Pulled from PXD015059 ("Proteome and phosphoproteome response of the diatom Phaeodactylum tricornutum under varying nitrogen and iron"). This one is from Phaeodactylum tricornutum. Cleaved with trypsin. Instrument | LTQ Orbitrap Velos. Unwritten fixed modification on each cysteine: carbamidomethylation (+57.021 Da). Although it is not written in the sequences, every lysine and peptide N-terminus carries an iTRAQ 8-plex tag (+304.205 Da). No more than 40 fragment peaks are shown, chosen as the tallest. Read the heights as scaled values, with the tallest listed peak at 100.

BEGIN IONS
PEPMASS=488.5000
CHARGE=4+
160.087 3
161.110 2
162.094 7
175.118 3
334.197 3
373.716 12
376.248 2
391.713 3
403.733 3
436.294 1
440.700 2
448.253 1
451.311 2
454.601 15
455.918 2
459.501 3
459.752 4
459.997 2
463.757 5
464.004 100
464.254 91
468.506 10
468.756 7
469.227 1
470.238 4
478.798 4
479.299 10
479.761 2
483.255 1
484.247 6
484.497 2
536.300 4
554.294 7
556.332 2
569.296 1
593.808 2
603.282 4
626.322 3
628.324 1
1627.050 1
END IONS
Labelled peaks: 175.118: y1 | 373.716: y7 2+ | 479.761: y9 2+ | 536.300: y10 2+ | 593.808: y11 2+ | 440.700: b4 2+ | 603.282: b7 2+ | 628.324: y12-H3PO4 2+ | 334.197: b3-H3PO4 2+ | 391.713: b4-H3PO4 2+ | 448.253: b5-H3PO4 2+ | 554.294: b7-H3PO4 2+ | 626.322: b9-H3PO4 2+ | 464.004: precursor-H3PO4 4+ | 484.247: precursor-NH3 4+ | 464.254: precursor-H3PO4 4+ 13C | 484.497: precursor-NH3 4+ 13C
Matches: {"RHS(ph)DLPDSGVATRR": "99%"}
Modifications: phosphorylation on S3; Monoisotopic mass: 1949.9739 Da; Precursor error: -1.6 ppm; Share of listed intensity explained: 73%; Backbone bonds with an ion: 5 of 13; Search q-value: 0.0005; Source protein: HSF-type DNA-binding domain-containing protein (PTTT1_LOCUS1966, A0A8J9WZE7); Measured neutral mass: 1949.971 Da; Residues whose order the peaks leave open: R1-S3, P6-D7, S8-R13